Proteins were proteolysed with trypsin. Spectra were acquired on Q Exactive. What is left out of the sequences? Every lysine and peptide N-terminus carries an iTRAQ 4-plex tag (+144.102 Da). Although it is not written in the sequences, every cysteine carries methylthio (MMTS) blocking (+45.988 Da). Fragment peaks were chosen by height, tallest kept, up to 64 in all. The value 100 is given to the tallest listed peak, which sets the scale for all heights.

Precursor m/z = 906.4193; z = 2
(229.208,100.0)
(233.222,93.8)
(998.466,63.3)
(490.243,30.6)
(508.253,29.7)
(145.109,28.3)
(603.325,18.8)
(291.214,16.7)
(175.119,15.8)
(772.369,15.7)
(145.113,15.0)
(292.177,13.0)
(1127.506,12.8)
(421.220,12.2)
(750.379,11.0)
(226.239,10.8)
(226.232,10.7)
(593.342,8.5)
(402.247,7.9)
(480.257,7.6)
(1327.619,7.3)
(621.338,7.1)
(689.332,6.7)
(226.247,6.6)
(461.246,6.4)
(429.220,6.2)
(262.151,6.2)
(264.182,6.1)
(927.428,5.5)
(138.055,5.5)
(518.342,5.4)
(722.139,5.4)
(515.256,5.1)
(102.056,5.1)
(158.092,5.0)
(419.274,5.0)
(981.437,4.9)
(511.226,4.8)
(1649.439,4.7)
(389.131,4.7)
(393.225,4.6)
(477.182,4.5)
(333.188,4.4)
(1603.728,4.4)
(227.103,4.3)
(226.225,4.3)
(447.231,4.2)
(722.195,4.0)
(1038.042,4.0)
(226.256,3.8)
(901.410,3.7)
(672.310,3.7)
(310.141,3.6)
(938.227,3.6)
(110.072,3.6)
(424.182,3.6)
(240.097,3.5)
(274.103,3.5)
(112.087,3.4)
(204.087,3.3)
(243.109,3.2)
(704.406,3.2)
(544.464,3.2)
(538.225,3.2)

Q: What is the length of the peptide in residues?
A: 14 amino acid residues.

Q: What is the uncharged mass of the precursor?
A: It is 1810.824 Da, since (m/z − 1.00728) × 2 gives that value.

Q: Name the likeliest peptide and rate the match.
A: FESLEPEM[+15.9949]NNQASR
ID confidence: secure
Could also be: none close

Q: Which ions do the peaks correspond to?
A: y9-CH4SO+ at 998.466, b3-H2O+ at 490.243, b3+ at 508.253, tag ion at 145.109, b4-H2O+ at 603.325, y1+ at 175.119, y7-CH4SO+ at 772.369, b1+ at 292.177, y10-CH4SO+ at 1127.506, b2+ at 421.220, b5+ at 750.379, a4+ at 593.342, a3+ at 480.257, y12-CH4SO+ at 1327.619, b4+ at 621.338, y6+ at 689.332, y4+ at 461.246, y2+ at 262.151, a1+ at 264.182, immonium E at 102.056, y1-NH3+ at 158.092, a2+ at 393.225, y3+ at 333.188, y8-CH4SO+ at 901.410, y6-NH3+ at 672.310, immonium R-NH3 at 112.087

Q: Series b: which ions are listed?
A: b1, b2, b3, b4 and b5.

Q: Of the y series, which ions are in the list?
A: y1, y2, y3, y4 and y6.

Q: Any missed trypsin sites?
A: It has none.